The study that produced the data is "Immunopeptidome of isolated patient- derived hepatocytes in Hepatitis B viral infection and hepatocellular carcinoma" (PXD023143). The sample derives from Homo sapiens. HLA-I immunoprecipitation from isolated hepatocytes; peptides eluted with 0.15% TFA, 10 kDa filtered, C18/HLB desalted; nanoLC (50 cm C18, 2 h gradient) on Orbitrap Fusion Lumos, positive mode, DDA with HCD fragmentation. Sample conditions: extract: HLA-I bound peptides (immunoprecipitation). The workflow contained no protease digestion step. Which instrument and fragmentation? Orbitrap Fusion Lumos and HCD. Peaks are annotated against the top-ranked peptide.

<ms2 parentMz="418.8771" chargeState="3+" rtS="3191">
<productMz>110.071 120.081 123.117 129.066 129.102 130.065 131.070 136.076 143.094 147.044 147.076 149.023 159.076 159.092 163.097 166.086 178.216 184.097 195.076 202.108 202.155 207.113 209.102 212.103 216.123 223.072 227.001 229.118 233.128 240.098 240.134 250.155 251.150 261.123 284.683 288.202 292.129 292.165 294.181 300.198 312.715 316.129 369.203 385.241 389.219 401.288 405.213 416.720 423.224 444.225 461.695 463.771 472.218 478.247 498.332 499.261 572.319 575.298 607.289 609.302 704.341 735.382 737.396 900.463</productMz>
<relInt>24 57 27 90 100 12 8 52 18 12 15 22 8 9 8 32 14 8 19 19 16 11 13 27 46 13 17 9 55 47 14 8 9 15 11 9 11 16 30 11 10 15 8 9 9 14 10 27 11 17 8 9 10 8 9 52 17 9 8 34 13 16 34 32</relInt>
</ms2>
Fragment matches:
imm(F) 120.08
imm(Y) 136.08
imm(W) 159.09
y_1 166.09
b_2-18 240.10
y_2 294.18
y_5^2+ 369.20
internal PYK 389.22
y_3-18 405.21
y_3 423.22
internal KWE 444.23
b_7-18^2+ 472.22
internal YKW 478.25
y_7^2+ 499.26
internal KWEK 572.32
internal PYKW 575.30
internal YKWE 607.29
y_4 609.30
internal PYKWE 704.34
y_5 737.40
y_6 900.46
Suggested sequence: EQPYKWEKF (prob. 0.99)
Modified residues: none
Mass error: +1.1 ppm
Intensity explained: 37%
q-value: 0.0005
From protein: Zinc finger protein 254 (ZNF254, O75437)